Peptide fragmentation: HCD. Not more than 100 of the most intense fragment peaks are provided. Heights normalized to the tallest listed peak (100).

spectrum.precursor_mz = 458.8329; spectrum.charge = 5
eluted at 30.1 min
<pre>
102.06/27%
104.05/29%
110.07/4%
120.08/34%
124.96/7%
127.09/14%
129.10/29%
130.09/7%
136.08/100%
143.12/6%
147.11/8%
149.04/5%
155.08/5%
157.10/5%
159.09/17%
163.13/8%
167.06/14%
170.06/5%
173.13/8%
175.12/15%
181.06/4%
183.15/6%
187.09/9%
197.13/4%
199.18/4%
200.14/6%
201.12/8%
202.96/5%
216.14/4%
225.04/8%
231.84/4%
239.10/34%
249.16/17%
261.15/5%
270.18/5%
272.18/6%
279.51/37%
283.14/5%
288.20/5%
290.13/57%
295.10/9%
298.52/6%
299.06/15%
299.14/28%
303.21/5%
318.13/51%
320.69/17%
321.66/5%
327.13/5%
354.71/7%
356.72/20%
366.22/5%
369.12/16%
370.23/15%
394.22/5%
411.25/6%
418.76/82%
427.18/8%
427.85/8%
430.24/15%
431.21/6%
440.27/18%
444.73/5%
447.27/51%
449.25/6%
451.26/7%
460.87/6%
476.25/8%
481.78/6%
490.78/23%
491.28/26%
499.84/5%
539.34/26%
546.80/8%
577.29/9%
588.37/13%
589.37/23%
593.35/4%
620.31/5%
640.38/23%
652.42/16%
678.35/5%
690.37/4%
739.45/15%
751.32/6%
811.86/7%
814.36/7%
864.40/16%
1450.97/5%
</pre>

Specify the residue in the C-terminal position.
Lysine, written K.

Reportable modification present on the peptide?
No modifications to list.

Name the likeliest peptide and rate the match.
* MWISKQEYDESGPSIVHRK	0.99

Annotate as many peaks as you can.
147.11 = y1, 303.21 = y2, 440.27 = y3, 539.34 = y4, 270.18 = y4 2+, 652.42 = y5, 739.45 = y6, 370.23 = y6 2+, 418.76 = y7 2+, 279.51 = y7 3+, 447.27 = y8 2+, 298.52 = y8 3+, 490.78 = y9 2+, 318.13 = b2, 431.21 = b3, 129.10 = y1-H2O, 130.09 = y1-NH3, 481.78 = y9-H2O 2+, 546.80 = y10-NH3 2+, 290.13 = a2, 127.09 = int(GP-CO), 155.08 = int(GP), 173.13 = int(IS-CO), 201.12 = int(IS), 216.14 = int(SK), 102.06 = imm. E, 104.05 = imm. M, 110.07 = imm. H, 136.08 = imm. Y, 159.09 = imm. W, 491.28 = y9 2+ isotope

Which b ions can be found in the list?
b2 and b3.